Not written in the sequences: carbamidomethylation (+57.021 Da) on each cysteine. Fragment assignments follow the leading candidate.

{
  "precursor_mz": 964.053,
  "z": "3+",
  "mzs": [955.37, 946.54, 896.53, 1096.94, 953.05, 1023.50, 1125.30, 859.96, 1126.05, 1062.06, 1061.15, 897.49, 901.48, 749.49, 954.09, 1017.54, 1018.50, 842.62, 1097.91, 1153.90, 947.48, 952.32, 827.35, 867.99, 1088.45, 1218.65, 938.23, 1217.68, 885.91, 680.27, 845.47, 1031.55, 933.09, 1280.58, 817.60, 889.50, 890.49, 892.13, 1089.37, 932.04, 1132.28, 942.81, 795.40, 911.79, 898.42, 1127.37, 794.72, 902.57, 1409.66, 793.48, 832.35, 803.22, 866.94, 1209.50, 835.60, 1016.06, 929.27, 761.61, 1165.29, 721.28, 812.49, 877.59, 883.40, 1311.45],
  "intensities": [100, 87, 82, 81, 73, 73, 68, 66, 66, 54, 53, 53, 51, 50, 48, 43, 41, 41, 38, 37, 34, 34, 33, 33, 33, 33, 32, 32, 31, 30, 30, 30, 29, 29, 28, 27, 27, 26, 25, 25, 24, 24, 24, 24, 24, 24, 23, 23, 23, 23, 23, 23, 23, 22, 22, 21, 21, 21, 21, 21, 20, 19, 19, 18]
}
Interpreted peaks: y6 = 680.27, y7 +D = 795.40, y8 +C = 955.37, y12 = 1311.45, y14^2 +GE = 749.49, y15^2 +W = 842.62, y16^2 +S = 885.91, y18^2 +DC = 1023.50, y19^2 +M[Oxidation] = 1096.94, y21^2 +QL = 1217.68, b7 = 845.47, b16^2 = 933.09, b15-18^2 = 866.94, b22-18^2 = 1218.65, y20^2 or b21-18^2 = 1153.90
Best match: LSQQQLM[Oxidation]DCSWGEGNNACDGGEDFR
Confidence: probable
Other possibilities: none
Modifications: oxidation on M7
Monoisotopic mass: 2889.1389 Da
Explained intensity: 27%
Bond coverage: 11 of 24
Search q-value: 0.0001
Measured neutral mass: 2889.137 Da
Order not shown by the fragments: L1-Q4, Q5-L6, D8-C9, G12-E13, G14-N16, G20-R25

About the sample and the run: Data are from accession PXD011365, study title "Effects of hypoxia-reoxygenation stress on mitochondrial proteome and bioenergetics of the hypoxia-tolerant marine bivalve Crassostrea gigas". The sample was taken from Magallana gigas. Recorded for this sample: material: gill mitochondria; extract: phosphoprotein-enriched mitochondrial proteins. Enzyme used for proteolysis: trypsin. Low-resolution MS/MS; allow 0.5 m/z on fragment masses.